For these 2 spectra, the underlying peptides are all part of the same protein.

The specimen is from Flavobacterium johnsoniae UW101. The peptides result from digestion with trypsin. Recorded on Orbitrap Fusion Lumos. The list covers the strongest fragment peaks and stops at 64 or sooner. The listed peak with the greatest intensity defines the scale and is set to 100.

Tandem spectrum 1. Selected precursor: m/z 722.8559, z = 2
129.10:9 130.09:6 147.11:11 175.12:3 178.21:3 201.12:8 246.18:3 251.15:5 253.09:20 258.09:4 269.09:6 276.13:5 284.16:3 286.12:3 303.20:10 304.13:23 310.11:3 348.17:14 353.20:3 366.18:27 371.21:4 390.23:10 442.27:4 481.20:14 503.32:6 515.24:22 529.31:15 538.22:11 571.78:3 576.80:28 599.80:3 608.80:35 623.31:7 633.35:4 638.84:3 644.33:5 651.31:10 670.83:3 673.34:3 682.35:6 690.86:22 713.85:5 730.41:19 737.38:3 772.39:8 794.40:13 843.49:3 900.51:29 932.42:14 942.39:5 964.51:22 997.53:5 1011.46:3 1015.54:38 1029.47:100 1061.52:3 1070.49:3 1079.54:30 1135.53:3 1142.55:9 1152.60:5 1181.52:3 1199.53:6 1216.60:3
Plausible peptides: {"DLHDGLGSM(+15.99)LSGVK": 0.99}
Matched peaks:
129.10 9 y1-H2O
130.09 6 y1-NH3
147.11 11 y1
175.12 3 ?
178.21 3 ?
201.12 8 a2
246.18 3 y2
251.15 5 ?
253.09 20 ?
258.09 4 ?
269.09 6 ?
276.13 5 ?
284.16 3 ?
286.12 3 ?
303.20 10 y3
304.13 23 ?
310.11 3 HDG internal
348.17 14 b3-H2O
353.20 3 ?
366.18 27 b3
371.21 4 ?
390.23 10 y4
442.27 4 ?
481.20 14 b4
503.32 6 y5
515.24 22 ?
529.31 15 ?
538.22 11 b5
571.78 3 ?
576.80 28 y12-CH4SO++
599.80 3 y12-H2O++
608.80 35 y12++
623.31 7 a6
633.35 4 ?
638.84 3 ?
644.33 5 ?
651.31 10 b6
670.83 3 ?
673.34 3 ?
682.35 6 ?
690.86 22 parent-CH4SO++
713.85 5 parent-H2O++
730.41 19 y8-CH4SO
737.38 3 y7
772.39 8 ?
794.40 13 y8
843.49 3 y9-CH4SO
900.51 29 y10-CH4SO
932.42 14 ?
942.39 5 b9
964.51 22 y10
997.53 5 ?
1011.46 3 ?
1015.54 38 y11-CH4SO
1029.47 100 ?
1061.52 3 y11-H2O
1070.49 3 ?
1079.54 30 y11
1135.53 3 b12-CH4SO
1142.55 9 ?
1152.60 5 y12-CH4SO
1181.52 3 b12-H2O
1199.53 6 b12
1216.60 3 y12

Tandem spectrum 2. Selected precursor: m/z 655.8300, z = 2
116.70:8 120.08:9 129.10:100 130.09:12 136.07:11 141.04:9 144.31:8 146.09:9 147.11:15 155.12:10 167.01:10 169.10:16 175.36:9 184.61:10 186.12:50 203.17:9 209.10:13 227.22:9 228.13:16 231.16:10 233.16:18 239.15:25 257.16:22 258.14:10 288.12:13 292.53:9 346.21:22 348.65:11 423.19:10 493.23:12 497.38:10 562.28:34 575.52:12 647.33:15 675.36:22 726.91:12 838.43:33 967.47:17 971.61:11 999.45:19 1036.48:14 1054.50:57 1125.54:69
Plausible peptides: {"GKASEYLSEAQK": 0.99}
Matched peaks:
116.70 8 ?
120.08 9 ?
129.10 100 y1-H2O
130.09 12 y1-NH3
136.07 11 Imm-Y
141.04 9 ?
144.31 8 ?
146.09 9 ?
147.11 15 y1
155.12 10 ?
167.01 10 ?
169.10 16 b2-NH3
175.36 9 ?
184.61 10 ?
186.12 50 b2
203.17 9 ?
209.10 13 ?
227.22 9 ?
228.13 16 ?
231.16 10 ?
233.16 18 ?
239.15 25 b3-H2O
257.16 22 b3
258.14 10 y2-NH3
288.12 13 ASE internal
292.53 9 ?
346.21 22 y3
348.65 11 ?
423.19 10 ?
493.23 12 SEYL internal
497.38 10 ?
562.28 34 y5
575.52 12 ?
647.33 15 ?
675.36 22 y6
726.91 12 ?
838.43 33 y7
967.47 17 y8
971.61 11 ?
999.45 19 ?
1036.48 14 ?
1054.50 57 y9
1125.54 69 y10

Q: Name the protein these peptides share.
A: histidine kinase (Fjoh_0560, A5FMH3).

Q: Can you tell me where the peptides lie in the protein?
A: GKASEYLSEAQK (188-199), DLHDGLGSMLSGVK (480-493).

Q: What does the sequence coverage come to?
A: The peptides cover 26 of the 670 residues, i.e. 4%.